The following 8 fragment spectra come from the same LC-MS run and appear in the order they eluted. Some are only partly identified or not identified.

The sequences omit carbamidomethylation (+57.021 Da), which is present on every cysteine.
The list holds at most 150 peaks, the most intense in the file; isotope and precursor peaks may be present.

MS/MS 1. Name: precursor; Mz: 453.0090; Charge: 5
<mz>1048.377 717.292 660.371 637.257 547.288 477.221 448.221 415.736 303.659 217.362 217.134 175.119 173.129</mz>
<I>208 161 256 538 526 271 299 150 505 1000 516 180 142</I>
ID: KGDFVIAPFTHGCGHCAACR (prob. 90%)
Mods: only the fixed ones
Calculated monoisotopic mass: 2260.0088 Da
Protein's organism: Streptococcus mutans
Order taken from the database: K1-F4, A7-P8, F9-H11, G12-H15, A17-C19
Fragment annotation: y1 = 175.119, y4 = 477.221, y5 = 637.257, y9 = 1048.377, y12²⁺ = 717.292, b4 = 448.221, b5 = 547.288, b6 = 660.371

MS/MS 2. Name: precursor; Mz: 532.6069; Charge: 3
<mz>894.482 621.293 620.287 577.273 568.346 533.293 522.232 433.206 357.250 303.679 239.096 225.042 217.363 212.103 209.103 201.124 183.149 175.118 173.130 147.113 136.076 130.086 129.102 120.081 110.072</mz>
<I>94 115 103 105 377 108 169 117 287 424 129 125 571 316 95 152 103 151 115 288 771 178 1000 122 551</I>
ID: KMGTFHYYPNPLK (prob. 90%)
Mods: none
Calculated monoisotopic mass: 1594.7966 Da
Protein's organism: Streptococcus mutans
Order taken from the database: K1-H6, P9-N10, P11-L12
Fragment annotation: y1 = 147.113, y3 = 357.250, y5 = 568.346, y7 = 894.482, b7²⁺ = 433.206, b10²⁺ = 620.287, y1-H2O = 129.102, y1-NH3 = 130.086, int(PN) = 212.103, H immonium = 110.072, F immonium = 120.081, Y immonium = 136.076

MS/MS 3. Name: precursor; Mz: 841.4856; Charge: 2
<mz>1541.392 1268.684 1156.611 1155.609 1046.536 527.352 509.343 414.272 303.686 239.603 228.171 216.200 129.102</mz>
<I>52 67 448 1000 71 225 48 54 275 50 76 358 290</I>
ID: VSVKIPAGVETGQQIR (prob. 60%)
Fragment annotation: y11 = 1155.609, y12 = 1268.684, b4 = 414.272, b5 = 527.352, b5-H2O = 509.343, int(VK) = 228.171, y11 iso1 = 1156.611

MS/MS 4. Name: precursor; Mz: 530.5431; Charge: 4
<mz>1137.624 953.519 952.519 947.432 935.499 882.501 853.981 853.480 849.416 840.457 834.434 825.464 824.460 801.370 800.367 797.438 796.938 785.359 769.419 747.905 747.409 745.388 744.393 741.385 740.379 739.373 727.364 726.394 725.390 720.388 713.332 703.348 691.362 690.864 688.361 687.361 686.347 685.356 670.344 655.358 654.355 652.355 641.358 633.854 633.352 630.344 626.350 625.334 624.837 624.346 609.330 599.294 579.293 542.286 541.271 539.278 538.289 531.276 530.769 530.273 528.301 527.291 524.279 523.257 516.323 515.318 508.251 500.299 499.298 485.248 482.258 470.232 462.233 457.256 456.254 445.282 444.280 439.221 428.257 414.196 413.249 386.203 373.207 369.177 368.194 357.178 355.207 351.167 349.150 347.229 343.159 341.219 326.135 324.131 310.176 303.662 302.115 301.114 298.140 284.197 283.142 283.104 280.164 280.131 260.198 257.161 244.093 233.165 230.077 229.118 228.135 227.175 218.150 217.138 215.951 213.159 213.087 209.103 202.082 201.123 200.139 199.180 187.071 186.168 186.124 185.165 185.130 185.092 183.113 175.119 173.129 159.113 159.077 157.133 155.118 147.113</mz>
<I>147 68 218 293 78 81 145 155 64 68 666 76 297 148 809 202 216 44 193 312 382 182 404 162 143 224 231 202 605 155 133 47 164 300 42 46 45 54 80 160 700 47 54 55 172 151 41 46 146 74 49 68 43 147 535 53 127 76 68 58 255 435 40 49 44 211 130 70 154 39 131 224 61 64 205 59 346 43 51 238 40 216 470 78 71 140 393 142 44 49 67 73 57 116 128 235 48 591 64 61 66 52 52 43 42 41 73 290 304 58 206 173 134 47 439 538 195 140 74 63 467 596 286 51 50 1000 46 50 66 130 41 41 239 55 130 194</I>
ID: ADNILVLDQGKQVALADHAK (prob. 99%)
Mods: none
Calculated monoisotopic mass: 2118.1433 Da
Protein's organism: Streptococcus mutans
Order taken from the database: A1-D2, G10-K11
Fragment annotation: y1 = 147.113, y2 = 218.150, y3 = 355.207, y4 = 470.232, y5 = 541.271, y6 = 654.355, y7 = 725.390, y8 = 824.460, y9 = 952.519, y11 = 1137.624, y12²⁺ = 633.352, y13²⁺ = 690.864, y14²⁺ = 747.409, y15²⁺ = 796.938, y16²⁺ = 853.480, b2 = 187.071, b3 = 301.114, b4 = 414.196, b6 = 626.350, y2-H2O = 200.139, y2-NH3 = 201.123, y5-H2O = 523.257, y9-NH3 = 935.499, y12-H2O²⁺ = 624.346, y12-NH3²⁺ = 624.837, b3-H2O = 283.104, b6-NH3 = 609.330, a2 = 159.077, a4 = 386.203, int(VAL) = 284.197, int(ADH) = 324.131, int(NIL) = 341.219, int(DNI) = 343.159, int(LDQ) = 357.178, int(GKQV) = 413.249, b3 iso1 = 302.115, y12-NH3²⁺ iso1 = 625.334, y12²⁺ iso1 = 633.854, y6 iso1 = 655.358, y13²⁺ iso1 = 691.362, y7 iso1 = 726.394, y14²⁺ iso1 = 747.905, y15²⁺ iso1 = 797.438, y8 iso1 = 825.464, y16²⁺ iso1 = 853.981, y9 iso1 = 953.519
Probable second peptide in the scan: LFSNNYFR (2+, m/z 530.76): y1 = 175.119, b4 = 462.233, y3 = 485.248, y4 = 599.294, y5 = 713.332, y6 = 800.367, y7 = 947.432

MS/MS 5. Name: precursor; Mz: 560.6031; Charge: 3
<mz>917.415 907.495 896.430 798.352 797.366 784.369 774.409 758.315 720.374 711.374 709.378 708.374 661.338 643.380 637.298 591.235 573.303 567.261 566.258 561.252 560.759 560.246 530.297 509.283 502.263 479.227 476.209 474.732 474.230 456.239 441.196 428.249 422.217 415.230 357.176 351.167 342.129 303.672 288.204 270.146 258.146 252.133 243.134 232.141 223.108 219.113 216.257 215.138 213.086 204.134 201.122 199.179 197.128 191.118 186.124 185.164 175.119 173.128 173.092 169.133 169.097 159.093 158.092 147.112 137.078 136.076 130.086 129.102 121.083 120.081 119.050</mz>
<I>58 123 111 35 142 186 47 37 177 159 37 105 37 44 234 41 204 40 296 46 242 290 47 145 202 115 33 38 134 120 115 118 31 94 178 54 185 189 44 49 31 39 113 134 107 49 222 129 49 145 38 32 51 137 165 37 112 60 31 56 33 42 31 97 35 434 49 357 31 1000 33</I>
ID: LENVPDEVFASGAM(+15.99)GK (prob. 99%)
Mods: oxidation on M14
Calculated monoisotopic mass: 1678.7872 Da
Order taken from the database: L1-E2, P5-E7, G12-A13
Fragment annotation: y1 = 147.112, y2 = 204.134, y3 = 351.167, y5 = 479.227, y6 = 566.258, y7 = 637.298, y8 = 784.369, b2 = 243.134, b3 = 357.176, b4 = 456.239, b7 = 797.366, b8 = 896.430, y1-H2O = 129.102, y1-NH3 = 130.086, y2-H2O = 186.124, y5-CH4SO = 415.230, y6-CH4SO = 502.263, a2 = 215.138, a4 = 428.249, int(PDE) = 342.129, int(VPDE) = 441.196, F immonium = 120.081, F immonium iso1 = 121.083, y6 iso1 = 567.261
Probable second peptide in the scan: IPATIFMPVTTPHQK (3+, m/z 560.98): y4 = 509.283, b6 = 643.380, y6 = 711.374, y8 = 907.495

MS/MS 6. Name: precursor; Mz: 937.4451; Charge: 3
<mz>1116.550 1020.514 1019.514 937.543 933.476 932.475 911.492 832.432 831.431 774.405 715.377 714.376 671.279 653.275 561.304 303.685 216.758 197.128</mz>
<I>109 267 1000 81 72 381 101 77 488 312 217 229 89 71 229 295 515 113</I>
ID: EIESETLSNLADSDSTVSTGGGVVESAR (prob. 60%)
Fragment annotation: y5 = 561.304, y8 = 774.405, y9 = 831.431, y10 = 932.475, y11 = 1019.514, b10 = 1116.550, b6-H2O = 671.279, y9 iso1 = 832.432, y10 iso1 = 933.476, y11 iso1 = 1020.514

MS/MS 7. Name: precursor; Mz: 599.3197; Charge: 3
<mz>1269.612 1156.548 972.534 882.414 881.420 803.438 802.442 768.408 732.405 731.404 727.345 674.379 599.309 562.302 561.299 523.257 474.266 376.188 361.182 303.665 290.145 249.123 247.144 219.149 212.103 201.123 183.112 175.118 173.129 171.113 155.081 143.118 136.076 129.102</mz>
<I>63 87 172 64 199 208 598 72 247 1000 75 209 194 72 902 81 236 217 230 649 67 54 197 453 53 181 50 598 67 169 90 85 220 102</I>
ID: FVEFFGPGLAGLSLADR (prob. 99%)
Mods: none
Calculated monoisotopic mass: 1794.9305 Da
Protein's organism: Streptococcus mutans
Order taken from the database: F1-V2, F5-G6, P7-G8
Fragment annotation: y1 = 175.118, y2 = 290.145, y3 = 361.182, y4 = 474.266, y5 = 561.299, y6 = 674.379, y7 = 731.404, y8 = 802.442, b2 = 247.144, b3 = 376.188, b4 = 523.257, b6 = 727.345, b8 = 881.420, a2 = 219.149, int(GL-CO) = 143.118, int(GP) = 155.081, int(GL) = 171.113, int(LS-CO) = 173.129, int(LS-H2O) = 183.112, int(LS) = 201.123, int(GPG) = 212.103, y5 iso1 = 562.302, y7 iso1 = 732.405

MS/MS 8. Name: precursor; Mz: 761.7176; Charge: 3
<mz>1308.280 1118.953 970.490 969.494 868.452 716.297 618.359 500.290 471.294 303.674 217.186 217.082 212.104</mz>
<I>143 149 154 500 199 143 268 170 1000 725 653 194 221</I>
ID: TDEELQPLFAAVTSYFPNIK (prob. 90%)
Mods: none
Calculated monoisotopic mass: 2282.1471 Da
Protein's organism: Streptococcus mutans
Order taken from the database: T1-D2, E3-Q6, P7-V12, S14-Y15, P17-K20
Fragment annotation: y4 = 471.294, y5 = 618.359, y7 = 868.452, y8 = 969.494, b2 = 217.082, b6 = 716.297, int(PN) = 212.104, y8 iso1 = 970.490

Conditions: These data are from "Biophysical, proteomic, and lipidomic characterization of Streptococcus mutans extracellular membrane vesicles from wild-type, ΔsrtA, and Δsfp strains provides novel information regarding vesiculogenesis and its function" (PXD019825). The sample material stems from Streptococcus mutans serotype C. Cleavage enzyme: trypsin. The instrument was Q Exactive HF.